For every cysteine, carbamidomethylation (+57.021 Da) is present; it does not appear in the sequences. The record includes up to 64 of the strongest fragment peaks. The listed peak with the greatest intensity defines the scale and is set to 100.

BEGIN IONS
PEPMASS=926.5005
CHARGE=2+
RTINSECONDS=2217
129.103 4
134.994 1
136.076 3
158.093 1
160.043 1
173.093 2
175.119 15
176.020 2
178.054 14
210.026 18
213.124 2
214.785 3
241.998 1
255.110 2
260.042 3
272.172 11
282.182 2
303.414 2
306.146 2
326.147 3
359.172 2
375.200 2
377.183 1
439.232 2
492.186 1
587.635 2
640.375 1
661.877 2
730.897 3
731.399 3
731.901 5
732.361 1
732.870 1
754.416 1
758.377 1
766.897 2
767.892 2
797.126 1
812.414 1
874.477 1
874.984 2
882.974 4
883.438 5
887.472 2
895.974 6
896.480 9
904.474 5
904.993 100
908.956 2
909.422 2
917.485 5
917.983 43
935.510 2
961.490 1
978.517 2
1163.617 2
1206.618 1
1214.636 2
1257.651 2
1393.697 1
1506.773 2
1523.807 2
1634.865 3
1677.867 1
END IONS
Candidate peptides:
- GFTAIREVGGNSFGLK[Carbamyl]R | tentative
Peak annotations: p-NH3++ at 917.98, y_1+ at 175.12, y_8-NH3+ at 904.47, p-H2O++ at 917.49, y_9+ at 978.52, b_3+ at 306.15, b_15+ at 1506.77, b_4-H2O+ at 359.17, b_14+ at 1393.70, b_7-NH3+ at 758.38, y_1-NH3+ at 158.09, y_11+ at 1206.62, b_8+ at 874.48, b_4+ at 377.18, y_9-NH3+ at 961.49, b_16+ at 1677.87

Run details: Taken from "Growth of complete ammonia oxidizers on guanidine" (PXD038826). The analysed material came from Candidatus Nitrospira inopinata. Peptides were produced with trypsin as the protease. Instrument used: Q Exactive HF. Fragmentation used: HCD.